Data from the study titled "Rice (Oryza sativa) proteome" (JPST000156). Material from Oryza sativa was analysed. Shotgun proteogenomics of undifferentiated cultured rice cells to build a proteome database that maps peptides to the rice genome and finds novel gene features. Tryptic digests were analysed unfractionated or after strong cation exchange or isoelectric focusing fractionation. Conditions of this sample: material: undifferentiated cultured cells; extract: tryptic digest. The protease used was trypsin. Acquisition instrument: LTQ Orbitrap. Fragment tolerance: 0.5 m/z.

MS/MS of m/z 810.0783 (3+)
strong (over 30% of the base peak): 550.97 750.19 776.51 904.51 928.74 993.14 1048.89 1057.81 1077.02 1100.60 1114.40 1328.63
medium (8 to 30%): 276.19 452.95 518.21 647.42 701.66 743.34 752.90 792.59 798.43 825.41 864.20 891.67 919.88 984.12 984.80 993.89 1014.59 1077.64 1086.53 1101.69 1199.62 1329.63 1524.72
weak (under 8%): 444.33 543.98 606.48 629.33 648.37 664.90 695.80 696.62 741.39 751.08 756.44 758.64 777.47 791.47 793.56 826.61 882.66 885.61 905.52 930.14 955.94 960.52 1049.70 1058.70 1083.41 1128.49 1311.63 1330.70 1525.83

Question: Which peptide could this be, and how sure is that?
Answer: SNIEEEIDRLEPVKEELETR
ID confidence: 99%

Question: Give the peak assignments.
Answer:
276.19,y2+
444.33,b4+
452.95,y7++
518.21,y4+
543.98,b9++
550.97,y9++
606.48,y10-H2O++
629.33,y5-H2O+
647.42,y5+
664.90,b11++
743.34,y18+++
750.19,y12++
776.51,y6+
777.47,y6+ 13C
798.43,y13-H2O++ or b7-NH3+
864.20,y14++
882.66,b15-H2O++
891.67,b15++
904.51,y7+
905.52,y7+ 13C
928.74,y15++
955.94,b16++
984.12,y16-H2O++
993.14,y16++
1057.81,y17++
1077.02,b18++
1086.53,b9+
1100.60,y9+
1101.69,y9+ 13C
1114.40,y18++
1199.62,b10+
1311.63,b11-NH3+
1328.63,b11+
1329.63,b11+ 13C
1524.72,b13+
1525.83,b13+ 13C

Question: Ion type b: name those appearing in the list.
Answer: b4, b9, b10, b11, b13, b15, b16 and b18.

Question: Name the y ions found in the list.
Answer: y2, y4, y5, y6, y7, y9, y12, y14, y15, y16, y17 and y18.

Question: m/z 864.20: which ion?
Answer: At m/z 864.20 the ion is y14++, which denotes the last 14 residues (IDRLEPVKEELETR), charge 2+.